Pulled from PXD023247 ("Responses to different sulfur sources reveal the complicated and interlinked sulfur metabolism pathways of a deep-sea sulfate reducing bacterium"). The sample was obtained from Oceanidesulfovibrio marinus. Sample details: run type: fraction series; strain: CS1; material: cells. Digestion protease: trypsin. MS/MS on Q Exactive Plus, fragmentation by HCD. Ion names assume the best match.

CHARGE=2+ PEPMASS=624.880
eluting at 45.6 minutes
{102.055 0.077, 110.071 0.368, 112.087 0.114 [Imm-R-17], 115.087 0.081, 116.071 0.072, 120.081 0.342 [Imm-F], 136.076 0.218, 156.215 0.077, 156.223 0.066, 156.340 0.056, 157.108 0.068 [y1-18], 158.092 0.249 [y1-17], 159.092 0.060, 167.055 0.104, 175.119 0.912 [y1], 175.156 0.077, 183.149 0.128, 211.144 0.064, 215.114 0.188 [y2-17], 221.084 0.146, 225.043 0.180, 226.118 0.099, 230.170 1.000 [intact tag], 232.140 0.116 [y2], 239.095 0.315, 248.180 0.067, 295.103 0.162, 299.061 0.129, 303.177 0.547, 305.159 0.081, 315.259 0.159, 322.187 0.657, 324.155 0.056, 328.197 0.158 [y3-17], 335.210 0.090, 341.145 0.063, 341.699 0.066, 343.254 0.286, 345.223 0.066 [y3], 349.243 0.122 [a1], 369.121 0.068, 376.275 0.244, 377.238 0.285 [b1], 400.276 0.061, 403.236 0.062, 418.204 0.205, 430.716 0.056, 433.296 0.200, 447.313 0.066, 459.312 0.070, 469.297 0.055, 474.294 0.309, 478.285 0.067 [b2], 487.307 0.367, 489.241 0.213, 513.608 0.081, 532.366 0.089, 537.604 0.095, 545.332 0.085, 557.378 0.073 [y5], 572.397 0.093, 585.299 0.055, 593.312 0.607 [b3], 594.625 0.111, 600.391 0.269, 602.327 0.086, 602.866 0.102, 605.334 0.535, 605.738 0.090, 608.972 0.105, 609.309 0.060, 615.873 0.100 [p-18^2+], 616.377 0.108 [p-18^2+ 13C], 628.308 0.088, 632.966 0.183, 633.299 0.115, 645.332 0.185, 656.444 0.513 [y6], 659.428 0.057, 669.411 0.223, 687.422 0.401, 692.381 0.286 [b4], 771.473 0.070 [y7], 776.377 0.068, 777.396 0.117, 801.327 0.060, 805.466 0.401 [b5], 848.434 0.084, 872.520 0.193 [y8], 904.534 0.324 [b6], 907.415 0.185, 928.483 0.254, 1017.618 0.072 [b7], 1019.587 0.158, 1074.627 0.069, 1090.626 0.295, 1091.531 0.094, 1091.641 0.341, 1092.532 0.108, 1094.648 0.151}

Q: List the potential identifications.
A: [TMT6plex]-FTDVIVIGR (prob. 99%)
Probably mixed in: [TMT6plex]-LMMPPEFR (2+, m/z 625.34): y2 322.187, b2 474.294, b3 605.334, y5 645.332, y6 776.377, y7 907.415, b6 928.483